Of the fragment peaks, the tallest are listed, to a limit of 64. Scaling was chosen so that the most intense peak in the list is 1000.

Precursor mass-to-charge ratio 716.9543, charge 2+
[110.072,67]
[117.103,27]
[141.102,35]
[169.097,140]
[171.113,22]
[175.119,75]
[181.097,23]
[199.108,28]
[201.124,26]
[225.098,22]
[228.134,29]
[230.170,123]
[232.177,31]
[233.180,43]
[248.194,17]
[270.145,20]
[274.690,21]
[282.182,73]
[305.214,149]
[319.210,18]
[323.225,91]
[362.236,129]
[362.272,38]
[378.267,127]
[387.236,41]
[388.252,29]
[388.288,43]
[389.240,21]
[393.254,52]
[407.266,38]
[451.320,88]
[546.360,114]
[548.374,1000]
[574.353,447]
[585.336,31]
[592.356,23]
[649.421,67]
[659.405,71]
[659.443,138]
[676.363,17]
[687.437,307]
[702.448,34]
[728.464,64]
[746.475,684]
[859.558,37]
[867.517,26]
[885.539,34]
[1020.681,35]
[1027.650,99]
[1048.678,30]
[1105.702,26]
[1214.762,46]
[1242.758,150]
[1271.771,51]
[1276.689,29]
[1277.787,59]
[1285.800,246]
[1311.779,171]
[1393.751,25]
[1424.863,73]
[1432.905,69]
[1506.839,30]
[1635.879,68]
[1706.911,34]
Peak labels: y1 +K[+304.2071] 451.320 | y2 +P 548.374 | y3 +T 649.421 | y4 +P 746.475 | y5 +I 859.558 | y7 +PA 1027.650 | b3 +[+304.2071]-TPA 574.353 | b4 +I 687.437 | b6 +PT 885.539 | y4-H2O 728.464 | a1 378.267 | a3 546.360 | a4 659.443 | prec 1432.905 | internal-PA-CO 141.102 | internal-PA 169.097 | internal-PT-CO 171.113 | internal-PT-H2O 181.097 | internal-PT 199.108 | internal-PAI 282.182 | tag ion 305.214
Possible identities: {"[+304.2071]-TPAIPTPK[+304.2071]": 0.99}
Mods: a TMTpro tag on the N-terminus and a TMTpro tag on K8
Calculated mass: 1431.8946 Da
Share of listed intensity explained: 62%
Cleavages seen: 6 of 7
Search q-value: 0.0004
Residues whose order the peaks leave open: P2-A3

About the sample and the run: Organism: Homo sapiens. Digestion was done with trypsin. The experiment used Q Exactive HF-X as its mass spectrometer. Processing: isotope clusters collapsed and converted to charge 1; other peaks left as measured.